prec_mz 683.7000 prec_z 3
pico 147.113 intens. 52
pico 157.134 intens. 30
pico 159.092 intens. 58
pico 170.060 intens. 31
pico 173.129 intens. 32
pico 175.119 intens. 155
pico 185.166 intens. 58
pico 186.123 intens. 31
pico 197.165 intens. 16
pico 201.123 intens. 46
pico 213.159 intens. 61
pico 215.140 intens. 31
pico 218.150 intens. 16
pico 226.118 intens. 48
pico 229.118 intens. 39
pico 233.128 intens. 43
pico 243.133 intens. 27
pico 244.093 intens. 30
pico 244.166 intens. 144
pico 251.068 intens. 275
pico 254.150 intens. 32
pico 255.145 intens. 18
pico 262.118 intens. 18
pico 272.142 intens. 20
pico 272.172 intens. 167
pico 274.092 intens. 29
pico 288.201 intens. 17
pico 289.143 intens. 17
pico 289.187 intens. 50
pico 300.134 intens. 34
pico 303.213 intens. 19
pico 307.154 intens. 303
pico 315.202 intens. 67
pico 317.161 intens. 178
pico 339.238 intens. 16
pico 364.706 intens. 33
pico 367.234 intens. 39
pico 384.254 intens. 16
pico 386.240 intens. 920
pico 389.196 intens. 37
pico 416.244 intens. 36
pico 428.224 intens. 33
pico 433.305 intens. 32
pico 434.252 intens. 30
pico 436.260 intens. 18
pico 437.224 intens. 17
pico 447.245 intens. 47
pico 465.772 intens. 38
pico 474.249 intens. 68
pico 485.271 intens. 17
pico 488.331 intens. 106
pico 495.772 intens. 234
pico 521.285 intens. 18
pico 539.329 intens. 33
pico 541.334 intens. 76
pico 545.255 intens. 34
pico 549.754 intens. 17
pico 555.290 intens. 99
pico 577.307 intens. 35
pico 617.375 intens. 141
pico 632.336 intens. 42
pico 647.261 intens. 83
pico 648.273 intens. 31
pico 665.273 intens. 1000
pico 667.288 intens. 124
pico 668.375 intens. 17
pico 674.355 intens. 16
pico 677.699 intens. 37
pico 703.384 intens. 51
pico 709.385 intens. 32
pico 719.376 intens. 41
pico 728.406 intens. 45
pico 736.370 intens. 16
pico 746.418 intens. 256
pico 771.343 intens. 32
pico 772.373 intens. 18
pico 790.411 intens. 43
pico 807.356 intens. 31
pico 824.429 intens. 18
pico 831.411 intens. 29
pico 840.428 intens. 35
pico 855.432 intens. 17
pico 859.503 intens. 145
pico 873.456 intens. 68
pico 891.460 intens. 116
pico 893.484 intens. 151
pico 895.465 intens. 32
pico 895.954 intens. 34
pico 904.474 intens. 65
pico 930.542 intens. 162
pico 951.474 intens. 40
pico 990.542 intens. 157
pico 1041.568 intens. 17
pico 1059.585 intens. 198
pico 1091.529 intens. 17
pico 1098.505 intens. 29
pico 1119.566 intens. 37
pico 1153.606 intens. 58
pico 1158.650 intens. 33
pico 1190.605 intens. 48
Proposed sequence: KLQDFASTVEALEEGKKR [90%]
Modifications: none
Formula: C89H149N25O30
Calculated monoisotopic mass: 2048.0902 Da
Explained intensity: 31%
Precursor neutral mass: 2048.078 Da
Order taken from the database: K1-L2, G15-K16
Annotated peaks: 175.119 [y1] | 303.213 [y2] | 364.706 [y6-H2O 2+] | 437.224 [b8-H2O 2+] | 465.772 [y8 2+] | 485.271 [b4] | 488.331 [y4] | 495.772 [b9 2+] | 521.285 [y9-H2O 2+] | 617.375 [y5] | 632.336 [b5] | 677.699 [prec-H2O 3+] | 703.384 [b6] | 709.385 [y13 2+] | 728.406 [y6-H2O] | 746.418 [y6] | 790.411 [b7] | 840.428 [y15 2+] | 859.503 [y7] | 873.456 [b8-H2O] | 891.460 [b8] | 895.465 [y16-H2O 2+] | 895.954 [y16-NH3 2+] | 904.474 [y16 2+] | 930.542 [y8] | 990.542 [b9] | 1041.568 [y9-H2O] | 1059.585 [y9] | 1119.566 [b10] | 1158.650 [y10] | 1190.605 [b11]

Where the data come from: This sample is of Homo sapiens origin. Sample details: material: colon mucosa biopsy (sigmoid); clinical group: ulcerative colitis (non-inflamed tissue); method: nanoLC C18, Q Exactive Plus, positive DDA, label-free. Digestion was done with trypsin. The spectra were recorded with HCD fragmentation.